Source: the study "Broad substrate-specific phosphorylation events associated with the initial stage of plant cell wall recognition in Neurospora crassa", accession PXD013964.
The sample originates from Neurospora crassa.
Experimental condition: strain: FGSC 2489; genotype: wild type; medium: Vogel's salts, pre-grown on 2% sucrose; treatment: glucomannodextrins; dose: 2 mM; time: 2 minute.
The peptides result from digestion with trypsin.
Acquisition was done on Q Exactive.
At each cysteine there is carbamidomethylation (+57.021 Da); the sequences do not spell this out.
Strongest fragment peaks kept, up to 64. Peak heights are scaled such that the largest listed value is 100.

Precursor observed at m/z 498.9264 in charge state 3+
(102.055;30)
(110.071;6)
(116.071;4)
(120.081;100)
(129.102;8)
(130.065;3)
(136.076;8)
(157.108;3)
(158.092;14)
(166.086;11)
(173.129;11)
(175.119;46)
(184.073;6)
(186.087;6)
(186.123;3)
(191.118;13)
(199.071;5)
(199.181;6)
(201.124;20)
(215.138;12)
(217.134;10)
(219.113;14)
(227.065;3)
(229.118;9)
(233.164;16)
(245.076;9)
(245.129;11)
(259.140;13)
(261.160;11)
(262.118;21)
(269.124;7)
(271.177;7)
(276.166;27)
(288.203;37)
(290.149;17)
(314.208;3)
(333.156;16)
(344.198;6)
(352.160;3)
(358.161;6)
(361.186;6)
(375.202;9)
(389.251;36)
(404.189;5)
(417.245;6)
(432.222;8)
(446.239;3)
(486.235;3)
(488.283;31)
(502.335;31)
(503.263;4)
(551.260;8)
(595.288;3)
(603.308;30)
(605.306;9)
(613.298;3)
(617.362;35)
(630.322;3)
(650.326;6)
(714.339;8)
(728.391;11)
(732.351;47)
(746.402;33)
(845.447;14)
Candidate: FAAFNVLEDAELR
Estimated probability: 0.99
Close rivals: nothing close
Chemical formula: C68H103N17O21 | Calculated mass: 1493.7514 Da | Share of listed intensity explained: 54% | Bond coverage: 10 of 12 | Source protein: Monothiol glutaredoxin-5, mitochondrial (NCU04098, Q1K6V6) | Residues: 90-102 | Species: Neurospora crassa | Neutral mass: 1493.757 Da
Peak identities:
* 102.06 = immonium E
* 120.08 = immonium F
* 157.11 = y1-H2O
* 158.09 = y1-NH3
* 175.12 = y1
* 191.12 = a2
* 219.11 = b2
* 227.07 = int. ED-H2O
* 245.08 = int. ED
* 262.12 = int. FN
* 271.18 = y2-NH3
* 288.20 = y2
* 290.15 = b3
* 333.16 = int. AFN
* 358.16 = y6-NH3++
* 361.19 = int. FNV
* 404.19 = int. AAFN
* 417.25 = y3
* 432.22 = int. AFNV
* 488.28 = y4
* 551.26 = b5
* 603.31 = y5
* 630.32 = y11-NH3++
* 650.33 = b6
* 714.34 = y6-H2O
* 732.35 = y6